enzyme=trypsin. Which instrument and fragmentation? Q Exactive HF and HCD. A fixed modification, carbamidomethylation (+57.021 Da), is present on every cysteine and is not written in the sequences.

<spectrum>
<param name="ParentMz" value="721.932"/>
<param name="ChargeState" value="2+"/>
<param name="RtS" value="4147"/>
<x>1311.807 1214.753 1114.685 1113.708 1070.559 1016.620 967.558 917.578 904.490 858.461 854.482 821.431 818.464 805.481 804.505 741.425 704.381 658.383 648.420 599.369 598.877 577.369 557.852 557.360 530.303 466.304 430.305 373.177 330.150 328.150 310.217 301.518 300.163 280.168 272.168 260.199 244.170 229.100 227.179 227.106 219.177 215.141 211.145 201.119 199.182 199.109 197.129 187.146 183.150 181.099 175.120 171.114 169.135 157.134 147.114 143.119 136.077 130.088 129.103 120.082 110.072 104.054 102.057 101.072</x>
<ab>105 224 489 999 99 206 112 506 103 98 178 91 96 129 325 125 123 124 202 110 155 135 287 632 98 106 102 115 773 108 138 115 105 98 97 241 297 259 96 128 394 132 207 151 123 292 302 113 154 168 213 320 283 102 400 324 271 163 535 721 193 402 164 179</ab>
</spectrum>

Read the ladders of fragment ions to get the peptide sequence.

From precursor m/z 721.932 and charge 2+, the neutral mass comes to 1441.849 Da.

y series, read from the C-terminus, starting from water plus a proton (19.018):
y1 147.114: +128.096 = K
y2 260.199: +113.085 = L/I
y4 430.305: +170.106 = possibly A + V, or G + L/I
y5 577.369: +147.064 = F
y6 648.420: +71.051 = A
y 804.505: +156.085 = possibly R, or G + V
y 917.578: +113.073 = L/I
y 1113.708: +196.130 = possibly P + V
y 1214.753: +101.045 = T
y 1311.807: +97.054 = P
Between the last y ion and the whole peptide (MH+): 131.05 = M

b ladder, starting at 1.007 for a proton, read from the N-terminus:
b2 229.100: +228.093 = possibly D + L/I, or E + V, or M + P, or N + N
b3 330.150: +101.050 = T
b 1070.559: +740.409 = a gap of unknown composition
How far from the last b ion to MH+ minus water? 354.29 = a gap of unknown composition

Joining the ladders at b 1070.559 and y 430.305: 57.00 = G
Joining the ladders at b 1070.559 and y 260.199: 113.11 = L/I

These singly charged ions give only part of the sequence: MPT<196.130>L<156.085>AFGLLK. L = Leu or Ile.

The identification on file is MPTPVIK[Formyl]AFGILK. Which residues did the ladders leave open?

196.130 = PV (calculated 196.121)
156.085 = K[Formyl] (calculated 156.090)
Its calculated mass is 1441.837 Da, and the precursor gives 1441.849.

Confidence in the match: 0.90
Annotated peaks:
104.05: imm. M
120.08: imm. F
129.10: y1-H2O+
130.09: y1-NH3+
143.12: internal-GI-CO
147.11: y1+
169.14: internal-PV-CO
171.11: internal-GI
181.10: internal-PT-H2O
197.13: internal-PV
199.11: internal-PT
229.10: b2+
260.20: y2+
310.22: internal-PVI
330.15: b3+
430.31: y4+
466.30: internal-PVIK[Formyl]
557.36: y10++
577.37: y5+
598.88: y11-H2O++
599.37: y11-NH3++
648.42: y6+
804.51: y7+
917.58: y8+
1070.56: b10+
1113.71: y10+
1214.75: y11+
1311.81: y12+